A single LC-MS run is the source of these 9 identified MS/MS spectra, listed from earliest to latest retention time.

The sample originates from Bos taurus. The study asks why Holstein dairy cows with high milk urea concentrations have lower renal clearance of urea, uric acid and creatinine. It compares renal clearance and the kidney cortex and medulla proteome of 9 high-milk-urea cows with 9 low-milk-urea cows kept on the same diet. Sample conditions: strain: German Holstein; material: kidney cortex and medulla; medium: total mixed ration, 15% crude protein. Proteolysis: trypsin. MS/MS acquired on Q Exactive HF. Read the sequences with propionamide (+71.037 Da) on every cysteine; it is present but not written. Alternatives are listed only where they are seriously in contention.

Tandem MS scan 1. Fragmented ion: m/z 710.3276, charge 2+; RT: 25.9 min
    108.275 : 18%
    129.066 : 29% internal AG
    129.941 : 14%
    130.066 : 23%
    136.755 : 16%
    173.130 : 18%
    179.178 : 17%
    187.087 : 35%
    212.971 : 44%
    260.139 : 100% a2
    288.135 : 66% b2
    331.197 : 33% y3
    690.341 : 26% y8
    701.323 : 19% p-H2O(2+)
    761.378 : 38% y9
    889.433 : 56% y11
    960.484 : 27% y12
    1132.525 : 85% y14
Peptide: TWGDAGAASGGGTPSK (confidence 0.90)
Formula: C59H90N18O23 | Theoretical neutral mass: 1418.6426 Da | Precursor error: -1.4 ppm

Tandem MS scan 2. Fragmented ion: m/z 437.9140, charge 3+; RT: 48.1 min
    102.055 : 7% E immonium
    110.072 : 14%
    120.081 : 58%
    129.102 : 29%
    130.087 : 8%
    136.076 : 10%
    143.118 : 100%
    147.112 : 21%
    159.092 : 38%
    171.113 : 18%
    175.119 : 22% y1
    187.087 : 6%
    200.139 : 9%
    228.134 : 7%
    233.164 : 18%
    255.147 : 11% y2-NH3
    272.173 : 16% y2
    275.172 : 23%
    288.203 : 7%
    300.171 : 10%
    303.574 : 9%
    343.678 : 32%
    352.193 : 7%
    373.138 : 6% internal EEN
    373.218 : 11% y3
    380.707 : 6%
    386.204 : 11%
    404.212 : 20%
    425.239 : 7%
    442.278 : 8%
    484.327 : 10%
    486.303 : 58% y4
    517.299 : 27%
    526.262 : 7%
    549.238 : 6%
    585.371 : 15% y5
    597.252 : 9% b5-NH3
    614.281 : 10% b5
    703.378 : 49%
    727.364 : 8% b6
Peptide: LQEENLVITPR (confidence 0.99)
Formula: C57H98N16O19 | Theoretical neutral mass: 1310.7194 Da | Precursor error: +0.6 ppm

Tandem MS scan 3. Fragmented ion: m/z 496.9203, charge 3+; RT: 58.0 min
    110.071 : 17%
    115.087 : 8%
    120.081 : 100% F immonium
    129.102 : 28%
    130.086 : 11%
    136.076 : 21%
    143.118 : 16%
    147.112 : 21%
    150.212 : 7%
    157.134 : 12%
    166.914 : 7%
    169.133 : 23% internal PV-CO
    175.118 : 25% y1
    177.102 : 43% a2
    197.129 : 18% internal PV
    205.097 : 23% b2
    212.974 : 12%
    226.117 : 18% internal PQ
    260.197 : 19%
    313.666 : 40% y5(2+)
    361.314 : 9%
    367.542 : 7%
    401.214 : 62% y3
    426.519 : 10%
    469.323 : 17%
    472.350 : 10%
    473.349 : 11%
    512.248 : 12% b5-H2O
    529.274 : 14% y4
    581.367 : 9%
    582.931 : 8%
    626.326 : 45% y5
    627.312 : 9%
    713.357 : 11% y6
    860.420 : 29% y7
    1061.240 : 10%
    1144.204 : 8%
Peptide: GFVEPVFSPQPER (confidence 0.99)
Formula: C69H101N17O20 | Theoretical neutral mass: 1487.7409 Da | Precursor error: -1.2 ppm

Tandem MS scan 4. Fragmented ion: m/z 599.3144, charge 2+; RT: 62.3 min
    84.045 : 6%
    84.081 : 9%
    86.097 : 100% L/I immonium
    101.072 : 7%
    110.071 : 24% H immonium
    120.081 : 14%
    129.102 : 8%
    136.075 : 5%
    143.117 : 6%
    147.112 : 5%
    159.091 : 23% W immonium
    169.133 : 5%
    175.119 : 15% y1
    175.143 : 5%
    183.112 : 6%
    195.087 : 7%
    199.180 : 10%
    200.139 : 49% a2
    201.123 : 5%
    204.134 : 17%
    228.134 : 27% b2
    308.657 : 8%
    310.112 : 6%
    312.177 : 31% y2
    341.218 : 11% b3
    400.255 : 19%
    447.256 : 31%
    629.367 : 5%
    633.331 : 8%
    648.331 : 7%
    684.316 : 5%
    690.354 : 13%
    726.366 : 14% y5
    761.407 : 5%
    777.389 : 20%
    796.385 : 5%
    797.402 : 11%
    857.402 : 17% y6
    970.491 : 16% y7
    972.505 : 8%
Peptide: NIIMWLDHR (confidence 0.99)
Formula: C54H84N16O13S | Theoretical neutral mass: 1196.6124 Da | Precursor error: +1.5 ppm

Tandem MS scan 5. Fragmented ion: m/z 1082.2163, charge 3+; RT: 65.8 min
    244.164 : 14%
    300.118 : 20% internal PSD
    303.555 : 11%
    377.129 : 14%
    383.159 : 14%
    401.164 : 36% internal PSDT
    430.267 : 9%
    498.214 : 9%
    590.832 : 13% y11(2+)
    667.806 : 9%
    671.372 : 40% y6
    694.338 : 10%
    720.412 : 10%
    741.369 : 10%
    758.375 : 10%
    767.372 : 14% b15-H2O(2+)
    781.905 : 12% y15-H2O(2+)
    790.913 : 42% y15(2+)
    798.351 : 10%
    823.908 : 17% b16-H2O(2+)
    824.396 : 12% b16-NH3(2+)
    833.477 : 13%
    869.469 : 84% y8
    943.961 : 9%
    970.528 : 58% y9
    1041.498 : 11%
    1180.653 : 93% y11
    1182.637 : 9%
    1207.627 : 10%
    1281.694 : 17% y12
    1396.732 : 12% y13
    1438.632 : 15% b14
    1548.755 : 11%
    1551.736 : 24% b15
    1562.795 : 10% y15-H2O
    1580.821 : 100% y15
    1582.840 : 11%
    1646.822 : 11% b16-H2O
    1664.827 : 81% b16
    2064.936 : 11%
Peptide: GDSNQQTTPLHTSALLPSDTPITPTPEQIGK (confidence 0.90)
Formula: C139H226N38O51 | Theoretical neutral mass: 3243.6259 Da | Precursor error: +0.4 ppm

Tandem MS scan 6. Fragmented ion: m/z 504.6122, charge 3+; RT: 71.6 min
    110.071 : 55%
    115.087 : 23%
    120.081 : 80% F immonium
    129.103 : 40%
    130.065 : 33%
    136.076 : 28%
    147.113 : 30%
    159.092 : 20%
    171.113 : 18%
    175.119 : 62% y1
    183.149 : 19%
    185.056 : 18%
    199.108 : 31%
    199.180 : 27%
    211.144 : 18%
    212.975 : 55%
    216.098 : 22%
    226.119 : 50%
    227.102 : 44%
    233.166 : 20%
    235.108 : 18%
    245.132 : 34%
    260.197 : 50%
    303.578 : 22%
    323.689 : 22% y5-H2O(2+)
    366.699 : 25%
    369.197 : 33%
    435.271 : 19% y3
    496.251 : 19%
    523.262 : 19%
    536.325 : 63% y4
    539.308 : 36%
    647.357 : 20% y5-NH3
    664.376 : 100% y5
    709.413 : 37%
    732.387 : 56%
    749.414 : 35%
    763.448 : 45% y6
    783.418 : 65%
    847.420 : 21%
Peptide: GGPEPTPLVQTFLR (confidence 0.90)
Formula: C69H110N18O20 | Theoretical neutral mass: 1510.8144 Da | Precursor error: +0.3 ppm

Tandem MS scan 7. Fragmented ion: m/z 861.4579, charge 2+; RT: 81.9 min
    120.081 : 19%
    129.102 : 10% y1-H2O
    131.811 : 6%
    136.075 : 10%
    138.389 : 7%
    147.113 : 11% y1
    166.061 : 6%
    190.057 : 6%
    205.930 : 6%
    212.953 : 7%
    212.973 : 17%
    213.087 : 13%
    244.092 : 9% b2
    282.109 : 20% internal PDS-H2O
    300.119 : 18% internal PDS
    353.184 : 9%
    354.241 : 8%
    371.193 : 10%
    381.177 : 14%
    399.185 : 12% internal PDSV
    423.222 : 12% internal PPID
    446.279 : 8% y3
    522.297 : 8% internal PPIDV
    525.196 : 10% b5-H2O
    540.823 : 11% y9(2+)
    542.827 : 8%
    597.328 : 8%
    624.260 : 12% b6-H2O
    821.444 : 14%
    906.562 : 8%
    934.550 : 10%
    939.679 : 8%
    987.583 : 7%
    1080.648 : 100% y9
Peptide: ENPDSVPPIDVLWIK (confidence 0.90)
Formula: C80H124N18O24 | Theoretical neutral mass: 1720.9036 Da | Precursor error: -1.4 ppm

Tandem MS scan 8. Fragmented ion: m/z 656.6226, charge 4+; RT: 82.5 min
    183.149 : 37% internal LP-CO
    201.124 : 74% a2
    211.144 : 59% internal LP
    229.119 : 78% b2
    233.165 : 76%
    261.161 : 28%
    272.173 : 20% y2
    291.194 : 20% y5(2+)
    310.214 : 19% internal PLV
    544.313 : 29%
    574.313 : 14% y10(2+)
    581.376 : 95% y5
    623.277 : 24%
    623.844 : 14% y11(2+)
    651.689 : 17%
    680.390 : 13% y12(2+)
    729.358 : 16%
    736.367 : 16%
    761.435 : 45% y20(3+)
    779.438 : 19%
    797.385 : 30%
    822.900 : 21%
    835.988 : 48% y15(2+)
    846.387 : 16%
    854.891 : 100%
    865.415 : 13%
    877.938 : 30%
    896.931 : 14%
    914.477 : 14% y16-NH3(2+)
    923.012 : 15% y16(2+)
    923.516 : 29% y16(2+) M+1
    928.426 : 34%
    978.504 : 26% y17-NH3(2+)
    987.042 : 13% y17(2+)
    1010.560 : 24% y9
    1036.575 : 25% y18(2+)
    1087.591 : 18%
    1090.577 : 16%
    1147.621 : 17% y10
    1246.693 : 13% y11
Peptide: DLLPLVQCPTLIVHGEKDPLVPR (confidence 0.99)
Formula: C119H199N31O33S | Theoretical neutral mass: 2622.4567 Da | Precursor error: +1.7 ppm

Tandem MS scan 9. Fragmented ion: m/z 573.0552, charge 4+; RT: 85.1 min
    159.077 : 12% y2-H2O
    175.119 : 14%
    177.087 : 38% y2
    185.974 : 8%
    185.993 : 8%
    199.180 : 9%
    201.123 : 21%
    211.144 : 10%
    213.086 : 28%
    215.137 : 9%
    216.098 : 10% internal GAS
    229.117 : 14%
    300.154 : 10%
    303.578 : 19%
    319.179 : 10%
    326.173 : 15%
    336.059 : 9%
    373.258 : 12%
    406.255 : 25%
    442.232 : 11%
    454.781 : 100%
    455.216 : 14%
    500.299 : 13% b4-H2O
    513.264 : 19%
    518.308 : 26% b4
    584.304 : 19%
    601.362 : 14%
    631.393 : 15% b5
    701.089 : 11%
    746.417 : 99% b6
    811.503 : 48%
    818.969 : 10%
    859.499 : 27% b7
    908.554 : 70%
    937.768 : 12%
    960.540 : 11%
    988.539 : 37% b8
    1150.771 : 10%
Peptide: RFLTIDIEPDIETLLSQGASA (confidence 0.90)
Formula: C101H165N25O35 | Theoretical neutral mass: 2288.1900 Da | Precursor error: +0.7 ppm